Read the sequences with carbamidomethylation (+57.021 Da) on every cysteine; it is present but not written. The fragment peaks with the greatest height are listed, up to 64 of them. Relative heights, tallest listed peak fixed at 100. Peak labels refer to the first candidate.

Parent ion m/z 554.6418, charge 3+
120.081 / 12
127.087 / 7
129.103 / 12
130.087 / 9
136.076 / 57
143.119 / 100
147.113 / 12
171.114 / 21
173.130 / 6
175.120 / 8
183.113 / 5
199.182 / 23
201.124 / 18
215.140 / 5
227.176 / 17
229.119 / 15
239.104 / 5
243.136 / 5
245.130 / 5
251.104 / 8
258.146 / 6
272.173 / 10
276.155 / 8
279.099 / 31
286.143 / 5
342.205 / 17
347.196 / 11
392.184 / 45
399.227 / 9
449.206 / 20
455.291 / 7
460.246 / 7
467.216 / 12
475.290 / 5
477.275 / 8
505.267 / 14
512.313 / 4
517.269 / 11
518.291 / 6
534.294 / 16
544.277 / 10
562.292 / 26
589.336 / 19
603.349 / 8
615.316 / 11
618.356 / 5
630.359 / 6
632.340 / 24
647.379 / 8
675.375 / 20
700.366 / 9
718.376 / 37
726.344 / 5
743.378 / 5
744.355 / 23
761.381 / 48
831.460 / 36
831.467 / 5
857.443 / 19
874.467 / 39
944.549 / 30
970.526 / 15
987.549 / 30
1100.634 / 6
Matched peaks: 147.113 -> y1, 276.155 -> y2, 347.196 -> y3, 518.291 -> y4, 632.340 -> y5, 761.381 -> y6, 874.467 -> y7, 987.549 -> y8, 1100.634 -> y9, 171.114 -> b2, 449.206 -> b4, 562.292 -> b5, 675.375 -> b6, 129.103 -> y1-H2O, 130.087 -> y1-NH3, 258.146 -> y2-H2O, 615.316 -> y5-NH3, 743.378 -> y6-H2O, 744.355 -> y6-NH3, 857.443 -> y7-NH3, 970.526 -> y8-NH3, 544.277 -> b5-H2O, 143.119 -> a2, 534.294 -> a5, 647.379 -> a6, 831.460 -> precursor++, 199.182 -> internal LI-CO, 201.124 -> internal DL-CO, 215.140 -> internal LE-CO, 227.176 -> internal LI, 229.119 -> internal DL, 243.136 -> internal LE, 251.104 -> internal YD-CO, 279.099 -> internal YD, 342.205 -> internal DLI, 392.184 -> internal LYD, 455.291 -> internal DLIL, 505.267 -> internal LYDL, 136.076 -> immonium Y
Sequence: GLYDLILLENK[Carbamyl]AEK
Confidence: 0.90
Lower-ranked matches: none
Modifications: carbamylation on K11
Chemical formula: C75H124N18O24
Error: -0.0 ppm
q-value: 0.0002
Source protein: DEAD/DEAH box helicase family protein (HWQ14_10605, A0A7H8UE78)
Residues: 554-567
Taxon: Enterobacter cloacae
Order taken from the database: G1-L2, Y3-D4

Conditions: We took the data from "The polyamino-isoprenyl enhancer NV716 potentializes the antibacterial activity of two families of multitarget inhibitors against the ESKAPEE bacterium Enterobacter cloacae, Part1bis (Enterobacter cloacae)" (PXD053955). The specimen is from Enterobacter cloacae. Sample conditions: strain: ATCC 23355; material: cell lysate; extract: streptavidin enrichment of click-labelled proteins. The peptides result from digestion with trypsin. Instrument: Q Exactive Plus. The software merged each recognised isotope cluster into one peak at charge 1.